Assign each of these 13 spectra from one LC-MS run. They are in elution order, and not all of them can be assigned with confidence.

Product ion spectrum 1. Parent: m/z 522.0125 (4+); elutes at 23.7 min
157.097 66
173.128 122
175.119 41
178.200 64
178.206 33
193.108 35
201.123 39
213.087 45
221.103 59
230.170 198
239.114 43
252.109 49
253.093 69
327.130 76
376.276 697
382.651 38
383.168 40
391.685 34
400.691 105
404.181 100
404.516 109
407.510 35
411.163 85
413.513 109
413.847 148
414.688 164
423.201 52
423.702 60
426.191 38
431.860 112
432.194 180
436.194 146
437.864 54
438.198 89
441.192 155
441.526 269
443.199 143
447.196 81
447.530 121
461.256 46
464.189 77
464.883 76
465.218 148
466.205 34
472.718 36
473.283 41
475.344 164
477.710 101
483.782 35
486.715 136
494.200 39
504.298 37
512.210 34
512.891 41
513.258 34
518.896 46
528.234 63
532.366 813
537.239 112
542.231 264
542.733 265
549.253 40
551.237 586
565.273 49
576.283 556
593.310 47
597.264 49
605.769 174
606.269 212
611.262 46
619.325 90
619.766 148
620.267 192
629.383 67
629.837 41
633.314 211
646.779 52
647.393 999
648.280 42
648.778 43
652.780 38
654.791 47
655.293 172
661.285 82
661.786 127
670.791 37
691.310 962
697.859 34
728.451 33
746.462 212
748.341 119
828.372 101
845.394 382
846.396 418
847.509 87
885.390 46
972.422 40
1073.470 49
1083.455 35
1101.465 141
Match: [TMT6plex]-GSSDDHGSEHTVDGVK[TMT6plex] (confidence 99%)
PTMs: a TMT 6/10/11-plex tag on the N-terminus and a TMT 6/10/11-plex tag on K16 | Precursor error: +1.6 ppm | Protein match: Carbonic anhydrase 3 (Ca3, P16015) | Location: 98-113 | Taxon: Mus musculus
Ions assigned:
GV internal	157.10
TV-CO internal	173.13
TV internal	201.12
HT-H2O internal	221.10
tag ion	230.17
HT internal	239.11
DH internal	253.09
y1	376.28
HGSE internal	411.16
b10+++	413.51
b10+++ isotope	413.85
b6++	414.69
b7++	443.20
b11+++	447.20
b11+++ isotope	447.53
b3	461.26
y2	475.34
b8-H2O++	477.71
y7-H2O++	483.78
b8++	486.72
y3	532.37
b9-H2O++	542.23
b9-H2O++ isotope	542.73
b9++	551.24
b4	576.28
b10++	619.77
b10++ isotope	620.27
y4-H2O	629.38
y4	647.39
b11-H2O++	661.29
b11-H2O++ isotope	661.79
b5	691.31
y11++	697.86
y5-H2O	728.45
y5	746.46
b6	828.37
y6	847.51
b7	885.39
b8	972.42
a9	1073.47
b9-H2O	1083.46
b9	1101.47

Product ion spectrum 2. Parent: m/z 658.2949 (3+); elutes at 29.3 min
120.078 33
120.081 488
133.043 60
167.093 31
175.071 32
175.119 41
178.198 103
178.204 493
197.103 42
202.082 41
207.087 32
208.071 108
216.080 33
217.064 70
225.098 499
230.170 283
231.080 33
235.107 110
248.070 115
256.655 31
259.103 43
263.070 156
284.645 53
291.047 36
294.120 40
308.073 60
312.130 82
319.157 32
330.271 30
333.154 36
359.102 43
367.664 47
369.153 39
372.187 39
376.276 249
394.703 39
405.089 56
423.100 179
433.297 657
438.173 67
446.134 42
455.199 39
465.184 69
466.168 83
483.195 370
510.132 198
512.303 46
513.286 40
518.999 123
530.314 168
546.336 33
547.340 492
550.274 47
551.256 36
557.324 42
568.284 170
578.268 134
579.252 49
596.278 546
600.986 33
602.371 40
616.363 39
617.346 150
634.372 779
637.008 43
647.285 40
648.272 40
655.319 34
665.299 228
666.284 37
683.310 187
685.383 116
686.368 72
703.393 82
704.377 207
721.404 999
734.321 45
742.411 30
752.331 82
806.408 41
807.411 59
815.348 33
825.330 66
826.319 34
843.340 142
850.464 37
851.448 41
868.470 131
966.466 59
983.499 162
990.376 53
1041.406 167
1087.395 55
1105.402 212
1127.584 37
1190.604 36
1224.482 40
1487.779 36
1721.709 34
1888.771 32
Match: SHSGNISC[Carbamidomethyl]M[Oxidation]DFSSNGK[TMT6plex] (confidence 99%)
PTMs: carbamidomethylation on C8, oxidation on M9 and a TMT 6/10/11-plex tag on K16 | Precursor error: +0.6 ppm | Protein match: Transducin beta-like protein 2 (Tbl2, Q9R099) | Location: 84-99 | Taxon: Mus musculus
Ions assigned:
imm. F	120.08
imm. C(cam)	133.04
SS internal	175.07
a2	197.10
SN internal	202.08
b2-H2O	207.09
b2	225.10
tag ion	230.17
FS internal	235.11
SC[Carbamidomethyl] internal	248.07
SGN internal	259.10
M[Oxidation]D internal	263.07
b3-H2O	294.12
C[Carbamidomethyl]M[Oxidation] internal	308.07
b3	312.13
b7-H2O++	333.15
b4	369.15
SGNI internal	372.19
y1	376.28
C[Carbamidomethyl]M[Oxidation]D internal	423.10
y2	433.30
a5	455.20
b5-H2O	465.18
b5-NH3	466.17
b5	483.20
SC[Carbamidomethyl]M[Oxidation]D internal	510.13
y3-NH3	530.31
y3	547.34
a6	568.28
b6-H2O	578.27
b6-NH3	579.25
b6	596.28
y4-H2O	616.36
y4-NH3	617.35
y4	634.37
a7	655.32
b7-H2O	665.30
b7-NH3	666.28
b7	683.31
y5-H2O	703.39
y5-NH3	704.38
y5	721.40
a8	815.35
b8-H2O	825.33
b8-NH3	826.32
b8	843.34
y6-H2O	850.46
y6-NH3	851.45
y6	868.47
y7-NH3	966.47
y7	983.50
b9	990.38
b10-CH4SO	1041.41
b10-H2O	1087.40
b10	1105.40

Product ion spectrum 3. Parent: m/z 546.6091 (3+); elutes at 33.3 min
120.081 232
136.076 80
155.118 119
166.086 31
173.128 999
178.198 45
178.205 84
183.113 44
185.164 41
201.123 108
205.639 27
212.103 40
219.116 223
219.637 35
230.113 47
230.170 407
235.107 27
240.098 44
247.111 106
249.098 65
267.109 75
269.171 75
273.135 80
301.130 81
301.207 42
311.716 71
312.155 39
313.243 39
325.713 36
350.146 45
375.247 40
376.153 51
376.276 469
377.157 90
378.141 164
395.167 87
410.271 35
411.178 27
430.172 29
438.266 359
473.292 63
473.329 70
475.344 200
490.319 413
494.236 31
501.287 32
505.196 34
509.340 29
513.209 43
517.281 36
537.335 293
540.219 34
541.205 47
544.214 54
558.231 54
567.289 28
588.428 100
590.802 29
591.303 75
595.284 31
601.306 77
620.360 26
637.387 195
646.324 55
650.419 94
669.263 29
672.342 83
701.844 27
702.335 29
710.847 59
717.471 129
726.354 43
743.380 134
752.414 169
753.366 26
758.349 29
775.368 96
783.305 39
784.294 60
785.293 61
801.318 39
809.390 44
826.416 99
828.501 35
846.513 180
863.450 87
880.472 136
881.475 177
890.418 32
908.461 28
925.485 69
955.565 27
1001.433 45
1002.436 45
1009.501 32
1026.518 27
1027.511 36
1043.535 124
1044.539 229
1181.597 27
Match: TVQEHYQDFNK[TMT6plex] (confidence 99%)
PTMs: a TMT 6/10/11-plex tag on K11 | Precursor error: +0.4 ppm | Protein match: Cytochrome P450 1A2 (Cyp1a2, P00186) | Location: 266-276 | Taxon: Mus musculus
Ions assigned:
imm. F	120.08
imm. Y	136.08
a2	173.13
b2-H2O	183.11
b2	201.12
tag ion	230.17
b3-NH3	312.16
y1	376.28
QEH-H2O internal	377.16
QEH internal	395.17
EHY internal	430.17
y2-NH3	473.29
y2	490.32
VQEH internal	494.24
HYQD internal	544.21
QEHY internal	558.23
a5	567.29
y7++	590.80
b5	595.28
y3-NH3	620.36
y3	637.39
y4	752.41
b6	758.35
y5-NH3	863.45
y5	880.47
b8	1001.43
b8 isotope	1002.44
y6-NH3	1026.52
y6	1043.54

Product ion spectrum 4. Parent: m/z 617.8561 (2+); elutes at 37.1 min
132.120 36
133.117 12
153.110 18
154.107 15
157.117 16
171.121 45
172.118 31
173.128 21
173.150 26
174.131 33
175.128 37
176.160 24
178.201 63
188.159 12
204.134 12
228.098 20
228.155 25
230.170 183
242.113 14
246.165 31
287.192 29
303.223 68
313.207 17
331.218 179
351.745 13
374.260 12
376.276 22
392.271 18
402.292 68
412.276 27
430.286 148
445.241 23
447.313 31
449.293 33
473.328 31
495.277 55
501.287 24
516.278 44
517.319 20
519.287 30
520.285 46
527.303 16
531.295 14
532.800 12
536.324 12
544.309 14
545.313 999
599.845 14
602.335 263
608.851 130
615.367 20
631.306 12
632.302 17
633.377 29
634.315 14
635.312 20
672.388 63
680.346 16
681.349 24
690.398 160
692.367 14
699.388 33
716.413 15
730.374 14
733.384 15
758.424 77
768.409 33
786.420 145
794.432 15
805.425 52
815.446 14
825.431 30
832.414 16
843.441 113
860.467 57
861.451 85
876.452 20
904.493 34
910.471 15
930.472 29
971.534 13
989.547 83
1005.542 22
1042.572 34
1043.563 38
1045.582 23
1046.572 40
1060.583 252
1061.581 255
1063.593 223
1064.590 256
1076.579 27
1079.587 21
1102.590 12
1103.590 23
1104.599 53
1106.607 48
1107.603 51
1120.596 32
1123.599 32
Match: unidentified

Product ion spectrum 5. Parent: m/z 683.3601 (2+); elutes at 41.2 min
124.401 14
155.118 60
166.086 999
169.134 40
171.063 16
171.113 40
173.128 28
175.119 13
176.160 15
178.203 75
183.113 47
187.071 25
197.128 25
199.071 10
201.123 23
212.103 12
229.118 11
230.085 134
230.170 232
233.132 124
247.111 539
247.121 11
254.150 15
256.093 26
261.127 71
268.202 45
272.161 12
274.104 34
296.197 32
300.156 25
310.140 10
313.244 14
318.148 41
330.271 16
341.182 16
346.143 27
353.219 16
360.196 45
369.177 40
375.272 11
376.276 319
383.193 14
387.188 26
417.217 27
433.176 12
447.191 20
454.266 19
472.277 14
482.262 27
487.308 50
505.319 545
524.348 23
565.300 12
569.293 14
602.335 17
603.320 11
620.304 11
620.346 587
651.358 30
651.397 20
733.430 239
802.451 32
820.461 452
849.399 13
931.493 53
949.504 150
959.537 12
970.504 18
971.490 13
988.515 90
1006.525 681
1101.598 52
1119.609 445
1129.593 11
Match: VM[Oxidation]IGESIDEK[TMT6plex] (confidence 99%)
PTMs: oxidation on M2 and a TMT 6/10/11-plex tag on K10 | Precursor error: -0.3 ppm | Protein match: Carbamoyl-phosphate synthase [ammonia], mitochondrial (Cps1, Q8C196) | Location: 1282-1291 | Taxon: Mus musculus
Ions assigned:
IG internal	171.11
SI-CO internal	173.13
b2-CH4SO	183.11
GE internal	187.07
SI internal	201.12
ID internal	229.12
tag ion	230.17
M[Oxidation]I-CO internal	233.13
b2	247.11
GES-H2O internal	256.09
M[Oxidation]I internal	261.13
GES internal	274.10
b3-CH4SO	296.20
IGE internal	300.16
M[Oxidation]IG internal	318.15
b4-CH4SO	353.22
b3	360.20
y1	376.28
IGES internal	387.19
b4	417.22
M[Oxidation]IGE internal	447.19
b5-CH4SO	482.26
y2-H2O	487.31
y2	505.32
b6-CH4SO	569.29
y3-H2O	602.34
y3-NH3	603.32
y3	620.35
precursor-CH4SO++	651.36
y4	733.43
y5-H2O	802.45
y5	820.46
y6-H2O	931.49
y6	949.50
y7-H2O	988.52
y7	1006.53
y8-H2O	1101.60
y8	1119.61

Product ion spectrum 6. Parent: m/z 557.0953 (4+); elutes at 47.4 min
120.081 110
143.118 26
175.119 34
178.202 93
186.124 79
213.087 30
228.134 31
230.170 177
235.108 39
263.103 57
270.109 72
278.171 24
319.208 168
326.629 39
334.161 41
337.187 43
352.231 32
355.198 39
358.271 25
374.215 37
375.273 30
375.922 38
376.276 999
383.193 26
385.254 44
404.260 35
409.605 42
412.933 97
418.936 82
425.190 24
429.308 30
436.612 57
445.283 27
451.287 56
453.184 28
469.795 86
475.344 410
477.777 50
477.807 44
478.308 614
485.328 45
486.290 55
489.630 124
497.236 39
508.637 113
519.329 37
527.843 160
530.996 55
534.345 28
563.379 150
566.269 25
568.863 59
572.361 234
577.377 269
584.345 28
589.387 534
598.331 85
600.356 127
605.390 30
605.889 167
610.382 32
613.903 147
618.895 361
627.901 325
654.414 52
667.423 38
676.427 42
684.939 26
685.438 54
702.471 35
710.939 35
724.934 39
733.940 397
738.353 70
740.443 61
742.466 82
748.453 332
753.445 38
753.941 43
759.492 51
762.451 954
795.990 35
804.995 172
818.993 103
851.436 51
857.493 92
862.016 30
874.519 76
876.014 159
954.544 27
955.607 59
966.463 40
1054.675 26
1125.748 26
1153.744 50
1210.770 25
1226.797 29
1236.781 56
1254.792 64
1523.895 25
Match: [TMT6plex]-RK[TMT6plex]PDVVTPN[Deamidated]GLNVK[TMT6plex] (confidence 99%)
PTMs: a TMT 6/10/11-plex tag on the N-terminus, a TMT 6/10/11-plex tag on K2, deamidation on N9 and a TMT 6/10/11-plex tag on K14 | Precursor error: +0.4 ppm | Protein match: Glycogen [starch] synthase, liver (Gys2, Q8VCB3) | Location: 272-285 | Taxon: Mus musculus
Ions assigned:
PD internal	213.09
LN internal	228.13
tag ion	230.17
PN[Deamidated]G internal	270.11
b4+++	319.21
b5+++	352.23
y1	376.28
PN[Deamidated]GL internal	383.19
b6+++	385.25
b7+++	418.94
b8+++	451.29
b4-NH3++	469.80
y2	475.34
y7-NH3++	477.78
b4++	478.31
y7++	486.29
b9+++	489.63
PN[Deamidated]GLN internal	497.24
b10+++	508.64
b5-NH3++	519.33
b5++	527.84
b6-NH3++	568.86
y3-NH3	572.36
b6++	577.38
b12+++	584.35
y3	589.39
b7-H2O++	618.90
b7++	627.90
b8-H2O++	667.42
b8++	676.43
y4-NH3	685.44
y4	702.47
b9-H2O++	724.93
b9++	733.94
y5-NH3	742.47
b10-H2O++	753.45
b10-NH3++	753.94
y5	759.49
b10++	762.45
b11++	818.99
y6-NH3	857.49
y6	874.52
b12++	876.01
y7-NH3	954.54
b4	955.61
b5	1054.68
a6	1125.75
b6	1153.74
a7	1226.80
b7-H2O	1236.78
b7	1254.79
b10	1523.90

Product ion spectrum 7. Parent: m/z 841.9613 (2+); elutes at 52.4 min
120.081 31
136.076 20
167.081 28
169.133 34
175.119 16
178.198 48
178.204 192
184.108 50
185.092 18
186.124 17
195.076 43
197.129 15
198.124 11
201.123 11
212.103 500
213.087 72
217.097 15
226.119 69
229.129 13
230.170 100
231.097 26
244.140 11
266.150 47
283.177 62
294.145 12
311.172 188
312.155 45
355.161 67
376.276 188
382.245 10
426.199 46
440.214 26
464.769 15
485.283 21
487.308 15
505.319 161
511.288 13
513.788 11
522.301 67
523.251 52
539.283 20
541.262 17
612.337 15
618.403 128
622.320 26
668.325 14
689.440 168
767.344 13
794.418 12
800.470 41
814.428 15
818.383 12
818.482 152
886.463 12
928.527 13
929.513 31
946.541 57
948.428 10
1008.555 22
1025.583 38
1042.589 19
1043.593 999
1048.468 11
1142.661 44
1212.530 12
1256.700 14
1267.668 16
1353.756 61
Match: ETVPNVPQEALEK[TMT6plex] (confidence 99%)
PTMs: a TMT 6/10/11-plex tag on K13 | Precursor error: -0.5 ppm | Protein match: von Willebrand factor A domain-containing protein 8 (Vwa8, Q8CC88) | Location: 621-633 | Taxon: Mus musculus
Ions assigned:
VP-CO internal	169.13
PN-CO internal	184.11
VP internal	197.13
PQ-CO internal	198.12
TV internal	201.12
PN internal	212.10
b2-H2O	213.09
PQ internal	226.12
tag ion	230.17
b2	231.10
VPN internal	311.17
b3-H2O	312.16
PQE internal	355.16
y1	376.28
PQEA internal	426.20
y6-H2O++	464.77
y2-H2O	487.31
y2	505.32
y7-NH3++	513.79
y7++	522.30
b5-H2O	523.25
PQEAL internal	539.28
b5	541.26
y3	618.40
b6-H2O	622.32
PQEALE internal	668.33
y4	689.44
y5-H2O	800.47
y5	818.48
y6-H2O	928.53
y6-NH3	929.51
y6	946.54
y7-H2O	1025.58
y7	1043.59
y8	1142.66
y9	1256.70
y10	1353.76

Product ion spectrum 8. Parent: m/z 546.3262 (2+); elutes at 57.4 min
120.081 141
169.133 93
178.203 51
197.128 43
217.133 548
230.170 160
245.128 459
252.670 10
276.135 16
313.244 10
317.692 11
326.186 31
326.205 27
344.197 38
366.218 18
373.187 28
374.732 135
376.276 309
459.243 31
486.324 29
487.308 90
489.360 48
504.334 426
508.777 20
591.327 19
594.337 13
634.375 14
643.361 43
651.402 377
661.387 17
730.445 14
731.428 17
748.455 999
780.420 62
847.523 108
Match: FPVPFQK[TMT6plex] (confidence 99%)
PTMs: a TMT 6/10/11-plex tag on K7 | Precursor error: +0.0 ppm
Ions assigned:
imm. F	120.08
PV-CO internal	169.13
PV internal	197.13
a2	217.13
tag ion	230.17
b2	245.13
FQ internal	276.14
b3-H2O	326.19
b3	344.20
y4-NH3++	366.22
PFQ internal	373.19
y4++	374.73
y1	376.28
y2-H2O	486.32
y2-NH3	487.31
y2	504.33
y3-NH3	634.38
y3	651.40
y4-H2O	730.45
y4-NH3	731.43
y4	748.46
y5	847.52

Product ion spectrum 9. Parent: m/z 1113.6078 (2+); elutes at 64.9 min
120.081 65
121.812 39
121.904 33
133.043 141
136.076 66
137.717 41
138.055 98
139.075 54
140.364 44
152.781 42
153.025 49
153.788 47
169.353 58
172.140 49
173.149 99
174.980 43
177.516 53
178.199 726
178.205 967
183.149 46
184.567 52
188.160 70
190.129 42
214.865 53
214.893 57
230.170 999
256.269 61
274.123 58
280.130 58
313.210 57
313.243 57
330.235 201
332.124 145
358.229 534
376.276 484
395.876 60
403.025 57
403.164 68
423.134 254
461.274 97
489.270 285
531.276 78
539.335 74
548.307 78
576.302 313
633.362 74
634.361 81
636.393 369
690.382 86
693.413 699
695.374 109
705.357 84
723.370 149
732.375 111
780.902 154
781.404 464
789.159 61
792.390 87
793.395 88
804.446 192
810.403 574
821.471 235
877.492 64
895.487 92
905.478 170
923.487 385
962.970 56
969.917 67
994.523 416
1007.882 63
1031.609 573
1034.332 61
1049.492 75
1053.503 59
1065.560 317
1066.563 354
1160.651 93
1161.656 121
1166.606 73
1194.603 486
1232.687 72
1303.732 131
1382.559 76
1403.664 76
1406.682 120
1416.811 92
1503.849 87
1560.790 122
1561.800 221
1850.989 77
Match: [TMT6plex]-QMSFSLAAEPIQGPYK[TMT6plex] isolated at M+1 (confidence 99%)
PTMs: a TMT 6/10/11-plex tag on the N-terminus and a TMT 6/10/11-plex tag on K16
Ions assigned:
imm. F	120.08
imm. Y	136.08
tag ion	230.17
a1	330.24
b1	358.23
y1	376.28
a2	461.27
b2	489.27
y2	539.34
a3	548.31
b3	576.30
y3	636.39
y4	693.41
a4	695.37
b4-H2O	705.36
b4	723.37
b5-H2O	792.39
b5-H2O isotope	793.40
y5-NH3	804.45
b5	810.40
y5	821.47
a6	895.49
b6-H2O	905.48
b6	923.49
b7	994.52
y7	1031.61
b8	1065.56
b8 isotope	1066.56
y8	1160.65
y8 isotope	1161.66
a9	1166.61
b9	1194.60

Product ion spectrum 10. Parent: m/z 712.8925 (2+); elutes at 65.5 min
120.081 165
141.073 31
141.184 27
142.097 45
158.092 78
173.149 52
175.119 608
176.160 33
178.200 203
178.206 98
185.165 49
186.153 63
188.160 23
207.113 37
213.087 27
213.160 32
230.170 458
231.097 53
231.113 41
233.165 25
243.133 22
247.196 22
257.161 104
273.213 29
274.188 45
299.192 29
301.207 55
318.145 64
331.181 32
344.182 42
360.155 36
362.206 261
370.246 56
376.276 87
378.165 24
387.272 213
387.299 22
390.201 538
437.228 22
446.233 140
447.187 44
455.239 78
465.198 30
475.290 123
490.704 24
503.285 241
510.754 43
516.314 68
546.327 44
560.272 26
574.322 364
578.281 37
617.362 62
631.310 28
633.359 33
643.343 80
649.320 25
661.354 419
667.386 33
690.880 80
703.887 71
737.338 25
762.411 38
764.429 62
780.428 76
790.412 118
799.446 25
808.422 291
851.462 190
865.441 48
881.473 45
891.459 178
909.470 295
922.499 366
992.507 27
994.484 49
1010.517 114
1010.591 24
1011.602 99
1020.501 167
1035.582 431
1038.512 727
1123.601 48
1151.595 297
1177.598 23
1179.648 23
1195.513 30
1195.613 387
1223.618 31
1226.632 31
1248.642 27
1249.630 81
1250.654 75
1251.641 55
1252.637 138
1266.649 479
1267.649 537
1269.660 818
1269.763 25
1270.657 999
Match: [TMT6plex]-C[Carbamidomethyl]LASFTELVR (confidence 99%)
PTMs: a TMT 6/10/11-plex tag on the N-terminus and carbamidomethylation on C1 | Precursor error: +0.6 ppm | Protein match: Glycine N-methyltransferase (Gnmt, Q9QXF8) | Location: 247-256 | Taxon: Mus musculus
Ions assigned:
imm. F	120.08
y1-NH3	158.09
y1	175.12
LV-CO internal	185.17
TE-H2O internal	213.09
LV internal	213.16
tag ion	230.17
TE internal	231.10
EL internal	243.13
y2-NH3	257.16
y2	274.19
TEL internal	344.18
FTE-H2O internal	360.16
a1	362.21
y3-NH3	370.25
FTE internal	378.17
y3	387.27
b1	390.20
SFTE internal	465.20
a2	475.29
b2	503.29
y4	516.31
a3	546.33
b3	574.32
y5	617.36
a4	633.36
b4-H2O	643.34
b4	661.35
precursor-H2O++	703.89
y6	764.43
a5	780.43
b5-H2O	790.41
b5	808.42
y7	851.46
a6	881.47
b6-H2O	891.46
b6	909.47
y8	922.50
a7	1010.52
b7-H2O	1020.50
y9	1035.58
b7	1038.51
a8	1123.60
b8	1151.60
b9	1250.65

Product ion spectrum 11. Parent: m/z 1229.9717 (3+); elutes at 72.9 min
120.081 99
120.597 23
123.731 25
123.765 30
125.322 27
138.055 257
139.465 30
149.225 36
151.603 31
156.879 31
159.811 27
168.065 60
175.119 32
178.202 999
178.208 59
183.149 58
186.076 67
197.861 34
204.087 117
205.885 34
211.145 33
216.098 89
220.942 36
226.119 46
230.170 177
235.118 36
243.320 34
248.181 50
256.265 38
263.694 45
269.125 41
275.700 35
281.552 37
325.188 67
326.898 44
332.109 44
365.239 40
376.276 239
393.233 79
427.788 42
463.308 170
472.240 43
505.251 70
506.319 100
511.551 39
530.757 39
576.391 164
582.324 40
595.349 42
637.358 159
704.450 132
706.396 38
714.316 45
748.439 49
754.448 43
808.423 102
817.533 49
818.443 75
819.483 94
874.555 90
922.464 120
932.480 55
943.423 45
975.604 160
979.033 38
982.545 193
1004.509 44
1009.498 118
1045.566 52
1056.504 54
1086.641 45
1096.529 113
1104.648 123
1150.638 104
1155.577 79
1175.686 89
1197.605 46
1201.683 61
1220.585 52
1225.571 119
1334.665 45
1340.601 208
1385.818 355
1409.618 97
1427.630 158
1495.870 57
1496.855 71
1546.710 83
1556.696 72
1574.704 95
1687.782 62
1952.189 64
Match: [TMT6plex]-YLMGNNSSEDSFLTANTVQPLAETGLQLSK[TMT6plex] isolated at M+1 (confidence 98%)
PTMs: a TMT 6/10/11-plex tag on the N-terminus and a TMT 6/10/11-plex tag on K30 | Protein match: Acyl-CoA dehydrogenase family member 11 (Acad11, Q80XL6) | Location: 326-355 | Taxon: Mus musculus
Ions assigned:
imm. F	120.08
PL-CO internal	183.15
PL internal	211.15
NT internal	216.10
QP internal	226.12
tag ion	230.17
VQP internal	325.19
SED internal	332.11
a1	365.24
y1	376.28
b1	393.23
y2	463.31
b2	506.32
y3	576.39
b3	637.36
y4	704.45
y12-H2O++	748.44
b5	808.42
y5	817.53
y6	874.56
b6	922.46
y7	975.60
b7	1009.50
y8-H2O	1086.64
b8	1096.53
y8	1104.65
y9	1175.69
b9	1225.57
b10	1340.60
y11	1385.82
b11-H2O	1409.62
b11	1427.63
y12-H2O	1495.87
y12-NH3	1496.86
a12	1546.71
b12-H2O	1556.70
b12	1574.70
b13	1687.78

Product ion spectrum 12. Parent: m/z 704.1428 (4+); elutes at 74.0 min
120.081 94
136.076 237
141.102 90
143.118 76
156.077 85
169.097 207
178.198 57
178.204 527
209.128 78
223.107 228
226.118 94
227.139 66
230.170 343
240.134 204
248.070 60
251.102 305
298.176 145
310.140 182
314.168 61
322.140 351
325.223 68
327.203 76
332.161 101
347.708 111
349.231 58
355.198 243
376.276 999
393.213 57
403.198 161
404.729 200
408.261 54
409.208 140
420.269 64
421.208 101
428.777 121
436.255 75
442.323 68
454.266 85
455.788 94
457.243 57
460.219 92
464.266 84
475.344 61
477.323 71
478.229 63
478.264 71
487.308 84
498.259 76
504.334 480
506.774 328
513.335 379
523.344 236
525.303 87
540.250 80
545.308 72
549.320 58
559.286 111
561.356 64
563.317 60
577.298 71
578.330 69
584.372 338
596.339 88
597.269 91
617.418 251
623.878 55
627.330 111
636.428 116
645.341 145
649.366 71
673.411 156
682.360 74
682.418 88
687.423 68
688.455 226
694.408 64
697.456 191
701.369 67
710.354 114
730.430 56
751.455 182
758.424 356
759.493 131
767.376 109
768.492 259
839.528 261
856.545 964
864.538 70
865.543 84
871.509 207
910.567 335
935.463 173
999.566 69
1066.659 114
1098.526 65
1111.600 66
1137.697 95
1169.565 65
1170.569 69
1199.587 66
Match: SYAVVGVPPDVMGIGPAYAIPAALQK[TMT6plex] (confidence 90%)
PTMs: a TMT 6/10/11-plex tag on K26 | Precursor error: +0.7 ppm
Ions assigned:
imm. Y	136.08
a2	223.11
GPA internal	226.12
tag ion	230.17
PAA internal	240.13
b2	251.10
PPD internal	310.14
b3	322.14
AVVG internal	327.20
PAY internal	332.16
y1	376.28
a4	393.21
b4-H2O	403.20
VPPD internal	409.21
b4	421.21
y6++	428.78
y2-NH3	487.31
y2	504.33
PPDVM internal	540.25
b6-H2O	559.29
b6	577.30
PPDVMG internal	597.27
y3	617.42
y4	688.46
y5	759.49
y6	856.55

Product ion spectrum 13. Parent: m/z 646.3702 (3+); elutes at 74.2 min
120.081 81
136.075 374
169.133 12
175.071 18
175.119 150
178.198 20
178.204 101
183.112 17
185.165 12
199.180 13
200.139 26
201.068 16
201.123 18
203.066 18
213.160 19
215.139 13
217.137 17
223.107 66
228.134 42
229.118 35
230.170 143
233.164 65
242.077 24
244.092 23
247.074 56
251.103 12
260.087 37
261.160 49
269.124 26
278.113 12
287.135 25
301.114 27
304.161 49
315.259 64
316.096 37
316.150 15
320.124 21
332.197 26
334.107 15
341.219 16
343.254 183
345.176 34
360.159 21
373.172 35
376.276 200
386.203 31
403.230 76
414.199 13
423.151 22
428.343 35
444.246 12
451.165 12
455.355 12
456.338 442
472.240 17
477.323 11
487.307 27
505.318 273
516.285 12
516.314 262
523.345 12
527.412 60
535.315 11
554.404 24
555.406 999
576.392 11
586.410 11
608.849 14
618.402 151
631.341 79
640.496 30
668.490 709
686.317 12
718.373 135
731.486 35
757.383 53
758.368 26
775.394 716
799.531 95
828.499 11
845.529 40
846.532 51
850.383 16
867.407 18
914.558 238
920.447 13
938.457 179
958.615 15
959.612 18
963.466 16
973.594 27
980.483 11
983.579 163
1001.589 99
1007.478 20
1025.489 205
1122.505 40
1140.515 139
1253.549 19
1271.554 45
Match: LFAAYNEGIINLLEK[TMT6plex] (confidence 98%)
PTMs: a TMT 6/10/11-plex tag on K15 | Precursor error: +0.8 ppm | Protein match: Phosphatidylinositol-binding clathrin assembly protein (Picalm, Q7M6Y3) | Location: 207-221 | Taxon: Mus musculus
Ions assigned:
imm. F	120.08
imm. Y	136.08
tag ion	230.17
a2	233.16
b2	261.16
b3	332.20
y1	376.28
b4	403.23
y2-H2O	487.31
y2	505.32
y3	618.40
y4	731.49
y5-NH3	828.50
y5	845.53
y6	958.62
y6 isotope	959.61

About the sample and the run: Sample: Mus musculus. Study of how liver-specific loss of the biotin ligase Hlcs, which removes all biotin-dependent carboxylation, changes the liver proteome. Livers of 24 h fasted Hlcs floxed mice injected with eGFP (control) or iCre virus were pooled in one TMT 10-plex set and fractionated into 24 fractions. Protease for the digest: trypsin. Spectra from Orbitrap Fusion Lumos, fragmentation method HCD.